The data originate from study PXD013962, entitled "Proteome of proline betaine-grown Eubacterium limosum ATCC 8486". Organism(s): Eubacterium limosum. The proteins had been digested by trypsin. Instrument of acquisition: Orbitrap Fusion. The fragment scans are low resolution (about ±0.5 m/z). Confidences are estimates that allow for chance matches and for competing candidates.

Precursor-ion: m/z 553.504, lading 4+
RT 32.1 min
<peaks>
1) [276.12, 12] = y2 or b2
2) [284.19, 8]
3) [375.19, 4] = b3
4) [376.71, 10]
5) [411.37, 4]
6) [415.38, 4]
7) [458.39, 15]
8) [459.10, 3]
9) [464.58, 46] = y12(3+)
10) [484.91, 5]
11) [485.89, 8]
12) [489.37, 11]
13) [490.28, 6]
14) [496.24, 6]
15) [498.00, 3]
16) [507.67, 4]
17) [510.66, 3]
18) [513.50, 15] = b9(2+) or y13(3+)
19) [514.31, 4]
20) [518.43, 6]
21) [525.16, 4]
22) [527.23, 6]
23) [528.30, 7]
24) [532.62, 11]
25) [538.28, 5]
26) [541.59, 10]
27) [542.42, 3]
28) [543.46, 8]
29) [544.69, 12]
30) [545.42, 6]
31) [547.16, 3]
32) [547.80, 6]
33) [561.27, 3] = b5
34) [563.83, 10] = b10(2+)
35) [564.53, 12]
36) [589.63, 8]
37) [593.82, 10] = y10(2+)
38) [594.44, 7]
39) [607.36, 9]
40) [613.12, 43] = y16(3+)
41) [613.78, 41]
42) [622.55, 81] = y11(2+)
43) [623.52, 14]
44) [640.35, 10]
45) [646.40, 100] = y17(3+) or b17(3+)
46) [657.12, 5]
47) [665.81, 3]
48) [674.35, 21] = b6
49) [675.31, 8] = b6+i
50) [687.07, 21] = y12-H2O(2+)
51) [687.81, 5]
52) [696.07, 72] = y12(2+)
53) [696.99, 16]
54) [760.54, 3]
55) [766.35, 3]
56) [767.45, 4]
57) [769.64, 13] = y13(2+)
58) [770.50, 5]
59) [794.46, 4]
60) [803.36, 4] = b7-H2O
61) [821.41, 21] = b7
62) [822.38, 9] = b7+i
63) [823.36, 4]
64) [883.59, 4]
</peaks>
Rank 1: DC[+57.0215]VADLFFGTDYHSHLGTR, probability 0.99
Matched intensity: 59%; Bond coverage: 7 of 18; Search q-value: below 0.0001; From protein: Amidophosphoribosyltransferase (B2M23_19160, A0AAC9W4N7); Protein's organism: Eubacterium limosum; Neutral mass: 2209.987 Da; Residues whose order the peaks leave open: D1-V3, A4-D5, D11-R19